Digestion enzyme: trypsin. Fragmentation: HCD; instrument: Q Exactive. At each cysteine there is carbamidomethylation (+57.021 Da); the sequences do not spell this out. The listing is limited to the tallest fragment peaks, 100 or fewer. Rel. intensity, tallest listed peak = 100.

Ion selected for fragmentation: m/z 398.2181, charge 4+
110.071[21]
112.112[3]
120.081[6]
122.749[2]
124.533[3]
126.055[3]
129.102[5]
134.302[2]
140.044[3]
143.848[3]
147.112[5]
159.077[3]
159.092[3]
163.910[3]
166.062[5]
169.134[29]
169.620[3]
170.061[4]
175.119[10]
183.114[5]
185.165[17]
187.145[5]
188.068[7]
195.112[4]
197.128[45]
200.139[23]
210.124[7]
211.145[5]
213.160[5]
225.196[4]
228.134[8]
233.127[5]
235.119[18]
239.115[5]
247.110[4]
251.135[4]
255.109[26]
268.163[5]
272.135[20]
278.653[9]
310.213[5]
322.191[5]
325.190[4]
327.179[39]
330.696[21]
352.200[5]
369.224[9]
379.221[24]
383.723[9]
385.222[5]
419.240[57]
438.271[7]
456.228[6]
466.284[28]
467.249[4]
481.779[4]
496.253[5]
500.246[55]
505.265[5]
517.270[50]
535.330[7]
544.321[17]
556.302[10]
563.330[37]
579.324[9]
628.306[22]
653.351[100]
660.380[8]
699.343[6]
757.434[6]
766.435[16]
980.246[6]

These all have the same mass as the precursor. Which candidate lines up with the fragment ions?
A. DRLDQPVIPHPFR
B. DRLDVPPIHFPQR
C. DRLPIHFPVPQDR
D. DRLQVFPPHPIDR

Answer: A

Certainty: 0.90
Annotation: 175.119 [y1]; 322.191 [y2]; 419.240 [y3]; 210.124 [y3^2]; 556.302 [y4]; 278.653 [y4^2]; 653.351 [y5]; 327.179 [y5^2]; 766.435 [y6]; 383.723 [y6^2]; 481.779 [y8^2]; 272.135 [b2]; 385.222 [b3]; 500.246 [b4]; 628.306 [b5]; 255.109 [b2-17]; 169.134 [int PV-28]; 185.165 [int VI-28]; 197.128 [int PV]; 211.145 [int IP]; 213.160 [int VI]; 235.119 [int PH]; 310.213 [int PVI]; 438.271 [int QPVI]; 544.321 [int PVIPH]; 110.071 [H immonium]; 120.081 [F immonium]